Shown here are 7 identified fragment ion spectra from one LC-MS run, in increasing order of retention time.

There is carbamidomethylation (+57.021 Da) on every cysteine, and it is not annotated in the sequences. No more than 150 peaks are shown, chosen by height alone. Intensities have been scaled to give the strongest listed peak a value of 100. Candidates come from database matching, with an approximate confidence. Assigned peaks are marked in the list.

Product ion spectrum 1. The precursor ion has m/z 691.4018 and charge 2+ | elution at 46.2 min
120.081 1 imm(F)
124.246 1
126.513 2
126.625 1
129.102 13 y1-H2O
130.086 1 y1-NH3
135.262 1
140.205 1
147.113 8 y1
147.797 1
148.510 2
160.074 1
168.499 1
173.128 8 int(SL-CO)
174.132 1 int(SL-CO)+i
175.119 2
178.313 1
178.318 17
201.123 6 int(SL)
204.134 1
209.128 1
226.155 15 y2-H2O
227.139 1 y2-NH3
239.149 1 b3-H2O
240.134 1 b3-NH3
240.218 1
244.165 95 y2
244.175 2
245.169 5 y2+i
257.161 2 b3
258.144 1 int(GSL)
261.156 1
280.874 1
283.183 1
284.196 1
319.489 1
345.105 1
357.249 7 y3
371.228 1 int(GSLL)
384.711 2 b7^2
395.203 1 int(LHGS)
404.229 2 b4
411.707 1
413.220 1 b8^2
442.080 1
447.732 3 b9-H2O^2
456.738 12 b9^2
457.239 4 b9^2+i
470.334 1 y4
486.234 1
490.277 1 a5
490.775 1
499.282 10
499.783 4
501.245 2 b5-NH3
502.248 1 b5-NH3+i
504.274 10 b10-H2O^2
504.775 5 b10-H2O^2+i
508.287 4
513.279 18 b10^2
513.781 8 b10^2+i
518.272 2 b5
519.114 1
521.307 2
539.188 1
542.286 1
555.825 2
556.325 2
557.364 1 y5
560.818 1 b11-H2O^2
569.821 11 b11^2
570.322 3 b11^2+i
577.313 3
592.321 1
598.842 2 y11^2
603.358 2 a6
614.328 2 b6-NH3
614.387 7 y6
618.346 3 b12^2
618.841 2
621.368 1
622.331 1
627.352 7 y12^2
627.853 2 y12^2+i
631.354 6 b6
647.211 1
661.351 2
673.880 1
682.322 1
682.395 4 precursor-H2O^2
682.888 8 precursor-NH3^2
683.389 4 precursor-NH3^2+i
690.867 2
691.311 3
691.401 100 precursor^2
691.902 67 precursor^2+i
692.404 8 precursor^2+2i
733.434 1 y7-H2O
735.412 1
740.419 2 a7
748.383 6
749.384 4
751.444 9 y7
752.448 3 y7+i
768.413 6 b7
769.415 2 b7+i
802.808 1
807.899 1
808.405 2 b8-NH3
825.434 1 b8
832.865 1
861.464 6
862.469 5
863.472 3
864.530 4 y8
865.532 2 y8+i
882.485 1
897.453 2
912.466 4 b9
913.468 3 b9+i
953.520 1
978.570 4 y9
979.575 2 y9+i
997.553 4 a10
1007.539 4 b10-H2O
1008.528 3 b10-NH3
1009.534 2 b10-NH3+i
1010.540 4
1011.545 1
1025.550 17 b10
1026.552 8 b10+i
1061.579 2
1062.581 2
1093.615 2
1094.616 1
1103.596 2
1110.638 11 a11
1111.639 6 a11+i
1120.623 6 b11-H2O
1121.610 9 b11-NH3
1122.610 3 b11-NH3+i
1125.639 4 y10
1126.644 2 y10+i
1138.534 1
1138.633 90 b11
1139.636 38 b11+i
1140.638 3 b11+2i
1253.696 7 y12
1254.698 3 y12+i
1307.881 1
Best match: KGAFNLHGSLLPK
Est. probability: 0.99
Monoisotopic mass: 1380.7878 Da | Precursor error: +0.9 ppm | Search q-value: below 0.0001

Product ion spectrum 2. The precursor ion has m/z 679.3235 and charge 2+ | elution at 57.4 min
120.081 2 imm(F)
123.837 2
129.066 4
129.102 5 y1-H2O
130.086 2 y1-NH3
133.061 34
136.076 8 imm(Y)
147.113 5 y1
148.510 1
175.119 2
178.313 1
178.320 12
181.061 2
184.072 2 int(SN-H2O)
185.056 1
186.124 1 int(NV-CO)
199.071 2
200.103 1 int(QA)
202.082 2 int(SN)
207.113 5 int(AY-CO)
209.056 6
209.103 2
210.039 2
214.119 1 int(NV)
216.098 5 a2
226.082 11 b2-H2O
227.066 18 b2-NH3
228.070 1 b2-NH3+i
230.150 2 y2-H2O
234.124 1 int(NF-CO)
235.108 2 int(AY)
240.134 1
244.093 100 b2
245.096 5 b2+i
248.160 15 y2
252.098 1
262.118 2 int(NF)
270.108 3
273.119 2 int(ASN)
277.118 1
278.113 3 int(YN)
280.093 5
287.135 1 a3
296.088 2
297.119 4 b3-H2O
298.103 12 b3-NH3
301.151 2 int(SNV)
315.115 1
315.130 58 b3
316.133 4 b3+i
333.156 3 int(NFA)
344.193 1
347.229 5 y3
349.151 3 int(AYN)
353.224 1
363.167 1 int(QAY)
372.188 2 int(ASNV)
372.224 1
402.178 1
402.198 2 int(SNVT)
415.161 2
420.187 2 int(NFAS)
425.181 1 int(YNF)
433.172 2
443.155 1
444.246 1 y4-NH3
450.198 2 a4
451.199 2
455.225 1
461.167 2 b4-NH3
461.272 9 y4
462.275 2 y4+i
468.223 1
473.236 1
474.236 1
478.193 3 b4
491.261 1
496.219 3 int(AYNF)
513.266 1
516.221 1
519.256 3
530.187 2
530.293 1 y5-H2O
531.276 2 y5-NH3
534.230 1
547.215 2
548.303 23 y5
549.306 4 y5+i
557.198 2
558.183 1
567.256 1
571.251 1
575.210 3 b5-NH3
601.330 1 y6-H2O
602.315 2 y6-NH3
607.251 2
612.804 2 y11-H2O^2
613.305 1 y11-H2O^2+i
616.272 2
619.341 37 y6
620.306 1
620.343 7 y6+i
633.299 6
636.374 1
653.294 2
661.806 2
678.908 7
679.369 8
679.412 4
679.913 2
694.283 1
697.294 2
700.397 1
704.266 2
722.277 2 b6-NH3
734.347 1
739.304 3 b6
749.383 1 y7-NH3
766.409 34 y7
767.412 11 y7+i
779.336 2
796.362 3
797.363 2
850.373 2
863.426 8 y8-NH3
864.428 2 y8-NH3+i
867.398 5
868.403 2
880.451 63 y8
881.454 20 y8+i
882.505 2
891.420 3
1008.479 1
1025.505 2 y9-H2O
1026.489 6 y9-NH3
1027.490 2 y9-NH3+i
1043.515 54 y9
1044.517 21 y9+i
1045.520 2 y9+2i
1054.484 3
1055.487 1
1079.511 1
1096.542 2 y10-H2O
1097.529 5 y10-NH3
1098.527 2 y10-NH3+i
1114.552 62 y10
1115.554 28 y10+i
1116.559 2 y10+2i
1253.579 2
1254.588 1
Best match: DQAYNFASNVTK
Est. probability: 0.99
Monoisotopic mass: 1356.6310 Da | Precursor error: +1.1 ppm | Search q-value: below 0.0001

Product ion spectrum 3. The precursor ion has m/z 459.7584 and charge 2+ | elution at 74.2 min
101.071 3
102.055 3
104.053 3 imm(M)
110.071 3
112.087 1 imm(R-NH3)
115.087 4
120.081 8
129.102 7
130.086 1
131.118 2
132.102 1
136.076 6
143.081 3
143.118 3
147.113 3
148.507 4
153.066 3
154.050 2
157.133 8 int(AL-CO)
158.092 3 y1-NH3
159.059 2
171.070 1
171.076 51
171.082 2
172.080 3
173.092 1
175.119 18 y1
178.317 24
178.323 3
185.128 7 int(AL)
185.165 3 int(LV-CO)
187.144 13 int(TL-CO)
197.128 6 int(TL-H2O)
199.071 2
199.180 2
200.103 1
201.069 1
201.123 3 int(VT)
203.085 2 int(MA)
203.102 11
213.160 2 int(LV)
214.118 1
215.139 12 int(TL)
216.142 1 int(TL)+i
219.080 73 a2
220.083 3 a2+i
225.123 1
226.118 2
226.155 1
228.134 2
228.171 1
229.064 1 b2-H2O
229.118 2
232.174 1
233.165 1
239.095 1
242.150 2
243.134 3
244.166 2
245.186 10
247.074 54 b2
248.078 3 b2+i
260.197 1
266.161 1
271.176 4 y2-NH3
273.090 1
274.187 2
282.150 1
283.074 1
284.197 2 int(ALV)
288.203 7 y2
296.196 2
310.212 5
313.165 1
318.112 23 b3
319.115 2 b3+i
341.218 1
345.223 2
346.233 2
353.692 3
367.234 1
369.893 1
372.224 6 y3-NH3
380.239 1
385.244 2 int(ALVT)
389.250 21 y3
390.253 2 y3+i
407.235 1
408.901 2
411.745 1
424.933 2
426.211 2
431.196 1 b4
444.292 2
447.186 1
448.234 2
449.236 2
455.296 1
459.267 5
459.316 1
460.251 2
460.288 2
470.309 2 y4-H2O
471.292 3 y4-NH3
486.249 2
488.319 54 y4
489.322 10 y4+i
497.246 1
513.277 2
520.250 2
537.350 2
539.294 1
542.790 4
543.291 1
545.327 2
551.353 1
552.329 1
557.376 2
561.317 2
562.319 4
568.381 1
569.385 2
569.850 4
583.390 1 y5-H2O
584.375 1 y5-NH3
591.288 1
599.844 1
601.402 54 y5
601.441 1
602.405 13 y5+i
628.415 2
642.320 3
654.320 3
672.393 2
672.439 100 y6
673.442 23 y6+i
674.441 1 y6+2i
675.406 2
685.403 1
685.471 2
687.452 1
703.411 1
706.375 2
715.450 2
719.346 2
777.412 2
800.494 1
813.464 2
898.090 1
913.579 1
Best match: DMALVTLR
Est. probability: 0.99
Monoisotopic mass: 917.5004 Da | Precursor error: +2.0 ppm | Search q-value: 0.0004

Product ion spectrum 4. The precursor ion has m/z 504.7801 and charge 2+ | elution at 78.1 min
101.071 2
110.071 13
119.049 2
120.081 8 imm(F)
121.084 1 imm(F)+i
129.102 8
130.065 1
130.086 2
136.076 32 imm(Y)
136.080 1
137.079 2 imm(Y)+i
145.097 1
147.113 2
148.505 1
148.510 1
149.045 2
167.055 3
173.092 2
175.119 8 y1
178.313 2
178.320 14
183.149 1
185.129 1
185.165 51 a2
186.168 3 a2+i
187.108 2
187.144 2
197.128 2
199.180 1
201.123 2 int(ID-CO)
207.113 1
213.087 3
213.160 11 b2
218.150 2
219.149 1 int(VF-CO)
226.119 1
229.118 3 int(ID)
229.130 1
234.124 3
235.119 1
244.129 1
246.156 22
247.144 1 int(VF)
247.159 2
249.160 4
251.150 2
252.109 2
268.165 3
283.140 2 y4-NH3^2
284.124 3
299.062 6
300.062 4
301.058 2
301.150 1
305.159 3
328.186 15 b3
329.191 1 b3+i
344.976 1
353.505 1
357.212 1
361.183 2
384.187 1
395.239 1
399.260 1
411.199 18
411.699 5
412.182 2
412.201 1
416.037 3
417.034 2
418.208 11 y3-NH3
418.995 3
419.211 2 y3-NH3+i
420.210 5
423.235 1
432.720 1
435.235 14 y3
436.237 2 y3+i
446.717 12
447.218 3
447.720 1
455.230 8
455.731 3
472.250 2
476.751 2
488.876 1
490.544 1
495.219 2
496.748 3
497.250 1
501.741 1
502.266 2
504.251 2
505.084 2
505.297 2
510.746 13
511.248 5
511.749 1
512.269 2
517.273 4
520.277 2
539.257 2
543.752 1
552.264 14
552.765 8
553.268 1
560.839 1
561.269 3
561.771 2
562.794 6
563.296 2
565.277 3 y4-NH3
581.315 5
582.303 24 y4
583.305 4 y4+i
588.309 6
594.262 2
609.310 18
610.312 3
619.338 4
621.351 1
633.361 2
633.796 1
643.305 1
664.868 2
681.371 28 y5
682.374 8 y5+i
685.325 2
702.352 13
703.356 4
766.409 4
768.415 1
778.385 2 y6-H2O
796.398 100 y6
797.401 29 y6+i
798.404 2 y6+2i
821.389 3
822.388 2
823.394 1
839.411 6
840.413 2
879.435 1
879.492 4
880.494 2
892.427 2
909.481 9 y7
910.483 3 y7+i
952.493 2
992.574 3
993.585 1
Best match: VIDVFPYR
Est. probability: 0.99
Monoisotopic mass: 1007.5440 Da | Precursor error: +1.6 ppm | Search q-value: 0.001

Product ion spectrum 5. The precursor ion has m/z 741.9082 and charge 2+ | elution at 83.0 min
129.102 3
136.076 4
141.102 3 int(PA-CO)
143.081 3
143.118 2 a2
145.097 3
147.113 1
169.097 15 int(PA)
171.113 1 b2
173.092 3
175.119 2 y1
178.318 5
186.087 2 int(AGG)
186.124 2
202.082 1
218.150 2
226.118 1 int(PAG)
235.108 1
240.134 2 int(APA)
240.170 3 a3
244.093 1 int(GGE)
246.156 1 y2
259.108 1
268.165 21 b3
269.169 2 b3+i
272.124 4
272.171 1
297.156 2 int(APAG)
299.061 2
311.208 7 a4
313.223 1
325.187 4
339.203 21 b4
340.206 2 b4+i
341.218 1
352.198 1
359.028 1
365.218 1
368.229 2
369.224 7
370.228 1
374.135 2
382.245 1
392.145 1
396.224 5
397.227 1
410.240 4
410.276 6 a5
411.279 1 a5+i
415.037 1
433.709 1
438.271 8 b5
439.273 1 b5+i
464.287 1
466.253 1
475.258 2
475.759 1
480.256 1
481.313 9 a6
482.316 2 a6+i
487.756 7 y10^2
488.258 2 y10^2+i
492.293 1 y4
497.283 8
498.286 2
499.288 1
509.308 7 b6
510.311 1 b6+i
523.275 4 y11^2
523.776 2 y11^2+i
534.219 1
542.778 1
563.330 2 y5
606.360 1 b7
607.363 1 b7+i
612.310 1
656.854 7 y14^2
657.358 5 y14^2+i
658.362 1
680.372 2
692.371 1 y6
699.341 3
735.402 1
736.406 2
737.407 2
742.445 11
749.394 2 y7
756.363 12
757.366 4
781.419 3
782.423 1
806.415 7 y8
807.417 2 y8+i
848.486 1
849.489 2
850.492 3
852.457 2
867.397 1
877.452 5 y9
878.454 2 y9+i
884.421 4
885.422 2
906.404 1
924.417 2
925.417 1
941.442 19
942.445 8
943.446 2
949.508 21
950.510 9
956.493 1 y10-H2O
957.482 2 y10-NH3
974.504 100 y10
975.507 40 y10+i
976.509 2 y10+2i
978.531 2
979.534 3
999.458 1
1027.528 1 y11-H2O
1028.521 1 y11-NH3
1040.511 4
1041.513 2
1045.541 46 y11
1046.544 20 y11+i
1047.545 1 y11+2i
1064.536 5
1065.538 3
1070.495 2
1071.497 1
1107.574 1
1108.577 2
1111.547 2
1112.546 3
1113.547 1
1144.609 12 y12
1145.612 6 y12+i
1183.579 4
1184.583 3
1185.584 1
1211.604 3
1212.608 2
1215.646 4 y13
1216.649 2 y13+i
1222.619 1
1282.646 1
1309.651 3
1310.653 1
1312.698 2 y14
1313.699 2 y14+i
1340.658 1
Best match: GLPAVAPAGGEAFVAR
Est. probability: 0.99
Monoisotopic mass: 1481.7991 Da | Precursor error: +1.9 ppm | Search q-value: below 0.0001

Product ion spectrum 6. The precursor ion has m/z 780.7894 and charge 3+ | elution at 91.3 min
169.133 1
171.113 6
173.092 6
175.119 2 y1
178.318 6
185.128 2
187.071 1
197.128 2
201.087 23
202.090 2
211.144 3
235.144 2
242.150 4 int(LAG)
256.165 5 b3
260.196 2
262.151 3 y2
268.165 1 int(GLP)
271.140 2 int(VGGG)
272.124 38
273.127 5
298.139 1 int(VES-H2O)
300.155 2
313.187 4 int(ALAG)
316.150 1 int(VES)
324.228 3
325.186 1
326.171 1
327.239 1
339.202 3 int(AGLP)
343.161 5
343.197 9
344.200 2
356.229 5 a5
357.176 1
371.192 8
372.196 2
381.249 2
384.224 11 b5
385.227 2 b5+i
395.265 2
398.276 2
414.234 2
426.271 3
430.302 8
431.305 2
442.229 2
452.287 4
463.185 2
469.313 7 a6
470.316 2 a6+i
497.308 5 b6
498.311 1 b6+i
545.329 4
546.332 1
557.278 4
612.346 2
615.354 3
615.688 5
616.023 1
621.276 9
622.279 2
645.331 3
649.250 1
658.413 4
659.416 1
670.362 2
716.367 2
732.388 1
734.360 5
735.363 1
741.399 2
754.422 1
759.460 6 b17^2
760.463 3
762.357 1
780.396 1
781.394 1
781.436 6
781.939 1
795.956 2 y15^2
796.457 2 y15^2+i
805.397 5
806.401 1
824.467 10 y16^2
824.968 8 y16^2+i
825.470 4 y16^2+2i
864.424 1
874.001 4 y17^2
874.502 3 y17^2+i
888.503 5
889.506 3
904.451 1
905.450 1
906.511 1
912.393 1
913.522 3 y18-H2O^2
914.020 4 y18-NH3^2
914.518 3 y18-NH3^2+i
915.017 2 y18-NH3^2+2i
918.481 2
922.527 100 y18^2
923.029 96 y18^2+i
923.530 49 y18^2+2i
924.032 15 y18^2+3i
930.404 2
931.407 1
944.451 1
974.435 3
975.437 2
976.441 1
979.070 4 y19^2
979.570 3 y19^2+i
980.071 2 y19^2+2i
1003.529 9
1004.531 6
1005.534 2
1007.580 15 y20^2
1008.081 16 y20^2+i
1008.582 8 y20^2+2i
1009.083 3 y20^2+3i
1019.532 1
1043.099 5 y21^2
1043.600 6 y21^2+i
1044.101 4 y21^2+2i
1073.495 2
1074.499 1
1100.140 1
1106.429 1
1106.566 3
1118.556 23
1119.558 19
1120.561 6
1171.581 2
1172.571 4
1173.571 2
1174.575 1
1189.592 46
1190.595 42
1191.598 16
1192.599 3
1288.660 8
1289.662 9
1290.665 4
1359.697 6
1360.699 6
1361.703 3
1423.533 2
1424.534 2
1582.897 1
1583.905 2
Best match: AALAGLPVGGGTAVIIRPVHVESR
Est. probability: 0.90
Monoisotopic mass: 2339.3437 Da | Precursor error: +1.1 ppm | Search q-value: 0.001
Probably mixed in: AEAVADDETLDGLIK/2 at m/z 780.40, with b2 201.087, y2 260.196, b3 272.124, b4 371.192, y4 430.302, b5 442.229, y5 545.329, y6 658.413, y8 888.503, y9 1003.529, y10 1118.556, y11 1189.592, y12 1288.660, y13 1359.697

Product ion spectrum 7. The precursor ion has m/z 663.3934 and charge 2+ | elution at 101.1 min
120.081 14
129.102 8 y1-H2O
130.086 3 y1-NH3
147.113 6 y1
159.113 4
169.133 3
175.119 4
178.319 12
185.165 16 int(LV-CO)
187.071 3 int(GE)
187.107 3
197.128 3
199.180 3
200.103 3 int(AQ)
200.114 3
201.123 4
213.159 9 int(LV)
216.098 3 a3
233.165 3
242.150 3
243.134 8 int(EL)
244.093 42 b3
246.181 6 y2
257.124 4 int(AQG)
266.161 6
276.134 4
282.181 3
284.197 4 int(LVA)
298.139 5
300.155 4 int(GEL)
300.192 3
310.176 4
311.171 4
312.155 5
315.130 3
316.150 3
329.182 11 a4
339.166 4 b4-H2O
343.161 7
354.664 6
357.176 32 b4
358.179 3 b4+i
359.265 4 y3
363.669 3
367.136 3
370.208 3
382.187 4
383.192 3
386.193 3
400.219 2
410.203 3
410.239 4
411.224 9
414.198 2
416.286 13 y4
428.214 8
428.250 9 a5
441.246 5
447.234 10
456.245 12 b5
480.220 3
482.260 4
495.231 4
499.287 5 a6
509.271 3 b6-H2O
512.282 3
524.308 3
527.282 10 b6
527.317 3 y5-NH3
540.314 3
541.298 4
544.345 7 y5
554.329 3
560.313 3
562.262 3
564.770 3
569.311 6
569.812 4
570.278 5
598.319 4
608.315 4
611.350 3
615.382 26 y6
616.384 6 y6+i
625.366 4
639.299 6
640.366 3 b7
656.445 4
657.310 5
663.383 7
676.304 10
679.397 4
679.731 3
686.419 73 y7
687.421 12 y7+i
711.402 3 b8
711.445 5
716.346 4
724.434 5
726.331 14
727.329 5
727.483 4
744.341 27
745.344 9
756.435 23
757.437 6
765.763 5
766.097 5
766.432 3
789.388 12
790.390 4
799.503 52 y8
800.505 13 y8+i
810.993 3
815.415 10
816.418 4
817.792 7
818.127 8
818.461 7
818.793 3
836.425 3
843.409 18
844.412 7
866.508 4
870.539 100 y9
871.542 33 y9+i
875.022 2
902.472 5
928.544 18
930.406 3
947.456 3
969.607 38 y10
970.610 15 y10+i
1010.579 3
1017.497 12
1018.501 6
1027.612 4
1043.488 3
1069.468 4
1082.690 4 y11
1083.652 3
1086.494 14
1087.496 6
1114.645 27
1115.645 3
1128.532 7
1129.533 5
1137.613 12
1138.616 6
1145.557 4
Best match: GGELVALAAQGLVK
Est. probability: 0.99
Monoisotopic mass: 1324.7715 Da | Precursor error: +0.6 ppm | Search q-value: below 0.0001
Probably mixed in: LQQGAAPLKENLAAAILIR/3 at m/z 664.07, with y1 175.119, b2 242.150, b3 370.208, y6 656.445, y7 727.483, y10 1083.652

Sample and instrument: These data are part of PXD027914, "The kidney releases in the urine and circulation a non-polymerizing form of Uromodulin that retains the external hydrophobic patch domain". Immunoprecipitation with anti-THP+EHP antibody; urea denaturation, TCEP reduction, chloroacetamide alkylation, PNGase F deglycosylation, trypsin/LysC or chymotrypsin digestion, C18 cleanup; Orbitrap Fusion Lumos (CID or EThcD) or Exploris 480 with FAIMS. Experimental condition: organism: Homo sapiens; method: Orbitrap Fusion Lumos, trypsin digest, EThcD. The peptides result from digestion with trypsin. Fragmentation = HCD.